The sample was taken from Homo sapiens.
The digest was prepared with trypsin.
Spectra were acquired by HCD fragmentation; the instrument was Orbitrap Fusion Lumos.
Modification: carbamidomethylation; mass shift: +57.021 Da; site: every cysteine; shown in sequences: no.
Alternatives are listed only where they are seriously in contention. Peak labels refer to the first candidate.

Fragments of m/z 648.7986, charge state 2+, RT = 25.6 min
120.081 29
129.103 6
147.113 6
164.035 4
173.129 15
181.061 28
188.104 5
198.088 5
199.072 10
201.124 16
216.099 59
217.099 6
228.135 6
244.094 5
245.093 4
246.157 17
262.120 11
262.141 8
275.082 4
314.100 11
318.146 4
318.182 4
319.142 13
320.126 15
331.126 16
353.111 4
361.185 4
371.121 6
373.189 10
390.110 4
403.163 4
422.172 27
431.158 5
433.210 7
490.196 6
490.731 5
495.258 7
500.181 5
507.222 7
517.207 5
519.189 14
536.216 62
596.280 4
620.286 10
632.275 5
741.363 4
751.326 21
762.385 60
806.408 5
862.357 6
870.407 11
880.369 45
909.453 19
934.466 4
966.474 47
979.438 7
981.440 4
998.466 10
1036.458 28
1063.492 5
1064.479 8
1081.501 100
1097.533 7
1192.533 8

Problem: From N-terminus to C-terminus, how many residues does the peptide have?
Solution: It contains 11 residues.

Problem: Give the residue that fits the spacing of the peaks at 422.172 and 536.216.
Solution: Between the peaks lies a gap of 114.044, matching asparagine (N), for which the residue mass is 114.043.

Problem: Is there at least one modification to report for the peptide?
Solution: No, none.

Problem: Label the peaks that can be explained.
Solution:
mz,ion
147.113,y1
262.141,y2
422.172,y3
536.216,y4
762.385,y6
909.453,y7
966.474,y8
1081.501,y9
216.099,b2
331.126,b3
129.103,y1-H2O
519.189,y4-NH3
632.275,y5-NH3
1063.492,y9-H2O
1064.479,y9-NH3
1192.533,y10-NH3
596.280,y10-H2O^2+
198.088,b2-H2O
199.072,b2-NH3
314.100,b3-NH3
371.121,b4-NH3
517.207,b5-H2O
188.104,a2
228.135,internal LN
244.094,internal QD
275.082,internal NC
318.182,internal GFL
320.126,internal DGF
390.110,internal NCD
433.210,internal DGFL
120.081,imm. F

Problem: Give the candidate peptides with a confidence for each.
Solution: SQDGFLLNCDK
Chance of being right: 99%
Could also be: none close

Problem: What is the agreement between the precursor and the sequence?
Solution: Theory gives m/z 648.7981; the error is then +0.8 ppm.

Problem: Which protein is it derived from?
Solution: Histone-lysine N-methyltransferase SETD5 (SETD5, Q9C0A6), residues 98 to 108.

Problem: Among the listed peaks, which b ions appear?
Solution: b2 and b3.

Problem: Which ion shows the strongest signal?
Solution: You are looking at y9 at m/z 1081.501, which corresponds to the last 9 residues (DGFLLNCDK), charge 1+.